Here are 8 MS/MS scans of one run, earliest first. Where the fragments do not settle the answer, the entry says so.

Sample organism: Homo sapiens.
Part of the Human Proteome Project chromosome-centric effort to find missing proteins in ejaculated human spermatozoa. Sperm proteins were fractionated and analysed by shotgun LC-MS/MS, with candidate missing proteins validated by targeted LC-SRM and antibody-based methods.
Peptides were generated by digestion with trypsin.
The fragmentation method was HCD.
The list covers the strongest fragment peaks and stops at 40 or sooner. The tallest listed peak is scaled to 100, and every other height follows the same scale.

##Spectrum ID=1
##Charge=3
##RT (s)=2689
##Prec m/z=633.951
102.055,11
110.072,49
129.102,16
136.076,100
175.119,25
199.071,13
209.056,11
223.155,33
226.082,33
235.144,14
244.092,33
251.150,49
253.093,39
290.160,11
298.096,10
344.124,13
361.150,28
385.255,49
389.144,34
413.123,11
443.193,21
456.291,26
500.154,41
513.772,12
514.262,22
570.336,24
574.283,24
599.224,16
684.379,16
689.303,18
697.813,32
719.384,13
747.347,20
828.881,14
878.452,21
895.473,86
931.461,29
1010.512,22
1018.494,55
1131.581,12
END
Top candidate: ENYVSC(cam)HDPNNNAPLR (prob. 99%)
Modified residues: carbamidomethylation on C6; Elemental formula: C78H118N26O28S; Source protein: Cation channel sperm-associated auxiliary subunit delta (CATSPERD, Q86XM0); Residues: 647-662; Residues the ladder does not order: E1-N2, S5-C6, H7-D8, P9-N10, P14-L15
Annotation:
a1: 102.055
imm H: 110.072
imm Y: 136.076
y1: 175.119
b2-H2O: 226.082
b2: 244.092
int. HD: 253.093
int. C(cam)H: 298.096
y3: 385.255
b3-H2O: 389.144
int. C(cam)HD: 413.123
y4: 456.291
int. SC(cam)HD: 500.154
y5: 570.336
y10++: 574.283
y6: 684.379
y12-NH3++: 689.303
y12++: 697.813
y13++: 747.347
y14++: 828.881
y8-NH3: 878.452
y8: 895.473

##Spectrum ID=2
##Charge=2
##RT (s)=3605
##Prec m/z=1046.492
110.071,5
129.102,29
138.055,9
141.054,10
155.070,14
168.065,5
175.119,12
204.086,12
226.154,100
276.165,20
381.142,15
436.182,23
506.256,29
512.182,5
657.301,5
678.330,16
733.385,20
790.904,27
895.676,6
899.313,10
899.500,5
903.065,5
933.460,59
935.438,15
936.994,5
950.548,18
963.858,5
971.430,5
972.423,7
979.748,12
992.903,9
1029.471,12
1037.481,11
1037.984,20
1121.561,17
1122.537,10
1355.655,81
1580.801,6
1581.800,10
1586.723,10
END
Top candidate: (pyro)-QDGPMPKPHSVSLNDTETR (prob. 99%)
Modified residues: cyclisation to pyroglutamate on the N-terminus; Elemental formula: C87H138N26O32S; Source protein: Vesicle-associated membrane protein-associated protein A (VAPA, Q9P0L0); Residues: 155-173; Residues the ladder does not order: Q1-D2, G3-P4, P6-K7, P8-H9, S10-V11, S12-D15, T16-E17
Annotation:
imm H: 110.071
y1: 175.119
int. PK: 226.154
y2: 276.165
b4: 381.142
y4: 506.256
b5: 512.182
y12++: 678.330
y14++: 790.904
y17++: 933.460
y8: 935.438
b9: 971.430
precursor-H2O++: 1037.481
precursor-NH3++: 1037.984
y12: 1355.655
y14: 1580.801
y14 M+1: 1581.800
b15: 1586.723

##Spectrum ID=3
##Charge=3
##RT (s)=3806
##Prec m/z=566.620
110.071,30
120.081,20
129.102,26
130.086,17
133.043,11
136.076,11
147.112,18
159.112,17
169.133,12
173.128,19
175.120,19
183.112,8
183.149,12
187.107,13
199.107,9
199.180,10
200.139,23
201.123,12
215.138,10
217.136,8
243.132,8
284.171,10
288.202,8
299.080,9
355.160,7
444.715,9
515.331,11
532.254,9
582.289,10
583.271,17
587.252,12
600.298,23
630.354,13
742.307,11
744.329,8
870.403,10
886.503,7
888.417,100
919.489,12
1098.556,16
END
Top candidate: VSLEGNPLPEQSYHK (prob. 90%)
Modified residues: none; Elemental formula: C75H116N20O25; Source protein: Leucine-rich repeat-containing protein 71 (LRRC71, Q8N4P6); Residues: 200-214; Residues the ladder does not order: V1-S2, L3-N6, P7-L8, P9-Y13
Annotation:
imm H: 110.071
y1-H2O: 129.102
y1-NH3: 130.086
imm Y: 136.076
y1: 147.112
a2: 159.112
int. SL-CO: 173.128
int. SL-H2O: 183.112
b2: 187.107
int. SL: 201.123
int. LE-CO: 215.138
int. LE: 243.132
y2: 284.171
int. PEQ: 355.160
y7++: 444.715
b6-H2O: 582.289
b6-NH3: 583.271
b6: 600.298
y7-H2O: 870.403
y7: 888.417
y9: 1098.556

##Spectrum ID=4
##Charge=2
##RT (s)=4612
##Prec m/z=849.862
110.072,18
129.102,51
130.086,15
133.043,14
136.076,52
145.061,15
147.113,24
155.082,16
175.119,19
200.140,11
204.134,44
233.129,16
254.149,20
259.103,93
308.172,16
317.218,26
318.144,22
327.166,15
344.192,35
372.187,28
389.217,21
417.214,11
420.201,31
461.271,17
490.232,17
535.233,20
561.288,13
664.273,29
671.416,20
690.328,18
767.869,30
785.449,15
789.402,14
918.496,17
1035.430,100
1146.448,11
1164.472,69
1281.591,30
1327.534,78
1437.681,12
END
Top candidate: SGNIYEGQWEDNMR (prob. 99%)
Modified residues: none; Elemental formula: C71H103N21O26S; Residues the ladder does not order: S1-G2, G7-W9, N12-M13
Annotation:
imm Y: 136.076
b2: 145.061
y1: 175.119
b3: 259.103
a4: 344.192
b4: 372.187
y3: 420.201
y4: 535.233
y5: 664.273
y8: 1035.430
y9: 1164.472
y10: 1327.534

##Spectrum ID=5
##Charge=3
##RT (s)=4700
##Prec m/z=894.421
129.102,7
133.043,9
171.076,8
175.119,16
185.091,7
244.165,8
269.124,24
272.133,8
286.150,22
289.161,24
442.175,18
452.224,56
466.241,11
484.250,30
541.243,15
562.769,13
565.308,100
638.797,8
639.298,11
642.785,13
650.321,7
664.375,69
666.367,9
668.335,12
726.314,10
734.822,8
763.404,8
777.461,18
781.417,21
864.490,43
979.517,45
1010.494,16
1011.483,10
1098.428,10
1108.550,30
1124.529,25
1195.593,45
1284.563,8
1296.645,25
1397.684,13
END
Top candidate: ERPTPSLNN(deam)NC(cam)TTSEDSLVLYNR (prob. 60%); alternatively ERPTPSLN(deam)NNC(cam)TTSEDSLVLYNR (prob. 35%)
Source protein: Bifunctional glutamate/proline--tRNA ligase (EPRS1, P07814); Residues: 734-756
Annotation, taking the likeliest candidate:
imm C(cam): 133.043
y1: 175.119
int. PS: 185.091
b2-NH3: 269.124
y2-NH3: 272.133
b2: 286.150
y2: 289.161
y3: 452.224
b4-H2O: 466.241
b4: 484.250
b10++: 562.769
y4: 565.308
b11++: 642.785
b6-H2O: 650.321
y5: 664.375
b6: 668.335
b13-H2O++: 734.822
b7-H2O: 763.404
y6: 777.461
b7: 781.417
y7: 864.490
y8: 979.517
b9: 1010.494
b10: 1124.529
y10: 1195.593
b11: 1284.563
y11: 1296.645
y12: 1397.684

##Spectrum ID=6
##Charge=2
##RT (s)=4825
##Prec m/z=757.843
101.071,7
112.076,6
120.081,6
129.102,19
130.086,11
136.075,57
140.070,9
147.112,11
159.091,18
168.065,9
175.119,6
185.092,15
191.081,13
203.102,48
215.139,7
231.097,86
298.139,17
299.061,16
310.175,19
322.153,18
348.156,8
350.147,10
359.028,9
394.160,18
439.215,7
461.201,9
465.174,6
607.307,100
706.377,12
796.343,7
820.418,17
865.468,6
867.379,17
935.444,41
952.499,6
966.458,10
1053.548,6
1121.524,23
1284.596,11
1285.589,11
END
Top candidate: TEYWDNVPAEYK (prob. 99%)
Modified residues: none; Elemental formula: C70H95N15O23; Source protein: Regulator of G-protein signaling 22 (RGS22, Q8NE09); Residues: 838-849; Residues the ladder does not order: T1-E2, P8-A9
Annotation:
y1-H2O: 129.102
y1-NH3: 130.086
imm Y: 136.075
y1: 147.112
imm W: 159.091
a2: 203.102
b2: 231.097
int. PAE: 298.139
y2: 310.175
int. YW-CO: 322.153
int. YW: 350.147
b3: 394.160
y3: 439.215
int. PAEY: 461.201
int. YWD: 465.174
y5: 607.307
y6: 706.377
y7: 820.418
y8: 935.444
y9: 1121.524
y10: 1284.596
y10 M+1: 1285.589

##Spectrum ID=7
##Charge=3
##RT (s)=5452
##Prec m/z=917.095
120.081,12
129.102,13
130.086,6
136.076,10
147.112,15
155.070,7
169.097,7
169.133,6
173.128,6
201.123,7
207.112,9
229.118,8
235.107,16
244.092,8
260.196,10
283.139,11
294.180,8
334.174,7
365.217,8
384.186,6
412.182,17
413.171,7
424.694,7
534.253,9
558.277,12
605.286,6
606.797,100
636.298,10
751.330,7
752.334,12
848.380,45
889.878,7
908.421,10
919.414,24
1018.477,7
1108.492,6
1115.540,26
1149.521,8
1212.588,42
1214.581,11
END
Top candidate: SFVEAAGTTN(deam)FPANEPPVAPDESC(cam)LK (prob. 60%); alternatively SFVEAAGTTNFPAN(deam)EPPVAPDESC(cam)LK (prob. 35%)
Source protein: A-kinase anchor protein 3 (AKAP3, O75969); Residues: 549-574
Annotation, taking the likeliest candidate:
imm F: 120.081
y1-H2O: 129.102
y1-NH3: 130.086
y1: 147.112
int. PA: 169.097
int. VE-CO: 201.123
a2: 207.112
int. VE: 229.118
b2: 235.107
int. NE: 244.092
y2: 260.196
int. PAN: 283.139
int. PPV: 294.180
b3: 334.174
int. PPVA: 365.217
int. PANE: 412.182
y7++: 424.694
b5: 534.253
y10++: 558.277
b6: 605.286
y11++: 606.797
y5: 636.298
y6: 751.330
y7: 848.380
y8: 919.414
y9: 1018.477
y10: 1115.540
y11: 1212.588

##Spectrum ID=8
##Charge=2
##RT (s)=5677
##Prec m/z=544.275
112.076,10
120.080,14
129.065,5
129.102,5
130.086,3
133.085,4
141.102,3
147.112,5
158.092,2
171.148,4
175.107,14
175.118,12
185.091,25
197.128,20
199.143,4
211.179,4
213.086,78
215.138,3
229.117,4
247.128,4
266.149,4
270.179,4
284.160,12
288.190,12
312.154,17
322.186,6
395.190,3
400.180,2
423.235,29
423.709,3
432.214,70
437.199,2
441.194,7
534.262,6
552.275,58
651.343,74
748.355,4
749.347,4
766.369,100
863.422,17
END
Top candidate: (pyro)-QIPDVETFR (prob. 99%)
Modified residues: cyclisation to pyroglutamate on the N-terminus; Elemental formula: C49H74N12O16; Source protein: Serine/threonine kinase-like domain-containing protein STKLD1 (STKLD1, Q8NE28); Residues: 263-271; Residues the ladder does not order: Q1-I2, P3-D4
Annotation:
imm F: 120.080
y1-NH3: 158.092
y1: 175.118
int. PD-CO: 185.091
a2: 197.128
int. PD: 213.086
int. VE: 229.117
int. PDV: 312.154
y2: 322.186
y3: 423.235
y7++: 432.214
b4: 437.199
int. PDVE: 441.194
y4-H2O: 534.262
y4: 552.275
y5: 651.343
b7-H2O: 748.355
y7: 863.422